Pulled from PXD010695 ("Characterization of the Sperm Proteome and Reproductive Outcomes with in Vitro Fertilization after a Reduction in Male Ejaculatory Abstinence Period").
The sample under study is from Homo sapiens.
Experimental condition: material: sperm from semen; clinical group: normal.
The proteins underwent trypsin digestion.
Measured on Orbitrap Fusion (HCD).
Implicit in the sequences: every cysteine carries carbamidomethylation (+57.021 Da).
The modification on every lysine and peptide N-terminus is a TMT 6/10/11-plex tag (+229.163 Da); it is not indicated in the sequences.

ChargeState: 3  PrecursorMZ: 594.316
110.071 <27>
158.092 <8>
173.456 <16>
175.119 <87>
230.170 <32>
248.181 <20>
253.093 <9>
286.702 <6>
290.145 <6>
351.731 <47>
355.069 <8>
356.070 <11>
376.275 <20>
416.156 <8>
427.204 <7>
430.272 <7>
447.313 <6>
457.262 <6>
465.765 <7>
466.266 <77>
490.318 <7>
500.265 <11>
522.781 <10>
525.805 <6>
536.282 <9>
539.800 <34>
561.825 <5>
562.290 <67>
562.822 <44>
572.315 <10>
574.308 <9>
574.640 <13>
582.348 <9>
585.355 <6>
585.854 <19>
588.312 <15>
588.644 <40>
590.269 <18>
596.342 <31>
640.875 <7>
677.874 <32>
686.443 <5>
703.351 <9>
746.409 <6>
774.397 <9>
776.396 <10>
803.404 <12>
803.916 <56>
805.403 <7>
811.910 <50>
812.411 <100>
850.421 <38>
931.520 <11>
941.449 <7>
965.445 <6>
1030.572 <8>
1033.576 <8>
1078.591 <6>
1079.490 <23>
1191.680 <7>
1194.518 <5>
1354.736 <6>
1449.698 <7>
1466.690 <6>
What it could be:
* KDNDFIYHDR - 0.99
Modifications: only the fixed ones
Chemical formula: C74[13C]8H123N19[15N]2O23
Intensity explained: 54%
Bonds covered: 9 of 9
Protein: Programmed cell death 6-interacting protein (PDCD6IP, Q8WUM4)
Species: Homo sapiens
Precursor neutral mass: 1779.926 Da
Ion assignments:
110.071  Imm-H
158.092  y1-NH3
175.119  y1
230.170  tag ion
253.093  internal-HD
290.145  y2
351.731  b2++
416.156  internal-YHD
427.204  y3
457.262  b4-H2O++
466.266  b4++
539.800  b5++
588.312  prec-H2O+++
588.644  prec-NH3+++
590.269  y4
596.342  b6++
677.874  b7++
703.351  y5
746.409  b8++
803.916  b9++
850.421  y6
931.520  b4
965.445  y7
1078.591  b5
1079.490  y8
1191.680  b6
1194.518  y9
1354.736  b7